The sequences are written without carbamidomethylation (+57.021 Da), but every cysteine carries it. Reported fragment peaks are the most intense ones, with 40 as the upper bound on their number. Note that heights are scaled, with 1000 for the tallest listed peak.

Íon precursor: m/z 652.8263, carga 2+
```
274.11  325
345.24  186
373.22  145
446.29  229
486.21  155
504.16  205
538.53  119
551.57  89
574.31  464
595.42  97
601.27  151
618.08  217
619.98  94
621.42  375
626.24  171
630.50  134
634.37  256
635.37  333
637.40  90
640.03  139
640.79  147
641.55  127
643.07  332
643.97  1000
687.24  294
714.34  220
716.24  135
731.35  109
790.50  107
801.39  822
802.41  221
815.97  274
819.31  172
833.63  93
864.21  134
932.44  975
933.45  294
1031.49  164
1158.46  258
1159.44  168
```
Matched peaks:
mz,ion
446.29,y4
574.31,y5
687.24,y6
801.39,y7
932.44,y8
1031.49,y9
274.11,b3
373.22,b4
504.16,b5
618.08,b6
731.35,b7
1158.46,b11
486.21,b5-H2O
601.27,b6-NH3
714.34,b7-NH3
643.97,parent-H2O^2+
802.41,y7 M+1
933.45,y8 M+1
1159.44,b11 M+1
Shortlist:
* TGDVMNLQEAVK | 99%
Mods: none
Formula: C54H93N15O20S
Calculated mass: 1303.6442 Da
Observed mass: 1303.638 Da
Order not shown by the fragments: T1-D3, E9-V11

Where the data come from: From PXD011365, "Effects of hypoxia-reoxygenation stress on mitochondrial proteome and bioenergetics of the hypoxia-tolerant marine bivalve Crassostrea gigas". Material from Magallana gigas was analysed. Recorded for this sample: material: gill mitochondria; extract: phosphoprotein-enriched mitochondrial proteins. The peptides result from digestion with trypsin. Fragments were measured at unit resolution, so match them within 0.5 m/z.